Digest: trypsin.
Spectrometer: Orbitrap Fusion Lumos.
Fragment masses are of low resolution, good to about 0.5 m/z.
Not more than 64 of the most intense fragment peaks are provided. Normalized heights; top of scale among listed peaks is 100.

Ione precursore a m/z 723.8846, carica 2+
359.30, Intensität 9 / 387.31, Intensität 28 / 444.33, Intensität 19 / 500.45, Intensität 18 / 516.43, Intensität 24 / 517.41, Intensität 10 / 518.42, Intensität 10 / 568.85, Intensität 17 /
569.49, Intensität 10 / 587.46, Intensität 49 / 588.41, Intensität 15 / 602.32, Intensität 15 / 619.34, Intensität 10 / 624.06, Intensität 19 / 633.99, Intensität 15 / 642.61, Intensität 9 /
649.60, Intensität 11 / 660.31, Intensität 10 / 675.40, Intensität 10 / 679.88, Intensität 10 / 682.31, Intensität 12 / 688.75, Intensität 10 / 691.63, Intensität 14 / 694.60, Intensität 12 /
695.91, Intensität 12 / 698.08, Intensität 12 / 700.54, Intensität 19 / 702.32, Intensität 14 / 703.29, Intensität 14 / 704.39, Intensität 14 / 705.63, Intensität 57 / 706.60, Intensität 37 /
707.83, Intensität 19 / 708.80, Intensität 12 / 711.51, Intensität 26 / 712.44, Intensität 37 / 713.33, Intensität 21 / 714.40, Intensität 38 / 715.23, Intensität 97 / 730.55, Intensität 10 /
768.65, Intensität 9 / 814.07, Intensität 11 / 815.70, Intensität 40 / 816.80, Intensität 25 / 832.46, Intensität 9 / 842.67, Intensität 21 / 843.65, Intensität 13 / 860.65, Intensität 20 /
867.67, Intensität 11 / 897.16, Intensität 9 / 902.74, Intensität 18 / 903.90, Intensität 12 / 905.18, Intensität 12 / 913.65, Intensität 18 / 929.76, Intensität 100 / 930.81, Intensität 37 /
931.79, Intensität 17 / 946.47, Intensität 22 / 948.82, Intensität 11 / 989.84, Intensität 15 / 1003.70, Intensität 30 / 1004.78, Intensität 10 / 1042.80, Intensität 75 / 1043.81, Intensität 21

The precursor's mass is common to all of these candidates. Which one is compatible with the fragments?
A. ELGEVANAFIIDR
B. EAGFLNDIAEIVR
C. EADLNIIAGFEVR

(B)

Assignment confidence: 0.99
Peak labels: 387.31 b4-H2O or y3 | 500.45 b5-H2O | 516.43 y4 | 517.41 y4 M+1 | 569.49 y5-H2O | 587.46 y5 | 588.41 y5 M+1 | 700.54 y6 | 715.23 prec-H2O^2 | 815.70 y7 | 816.80 y7 M+1 | 860.65 b8 | 913.65 b9-H2O | 929.76 y8 | 930.81 y8 M+1 | 1042.80 y9 | 1043.81 y9 M+1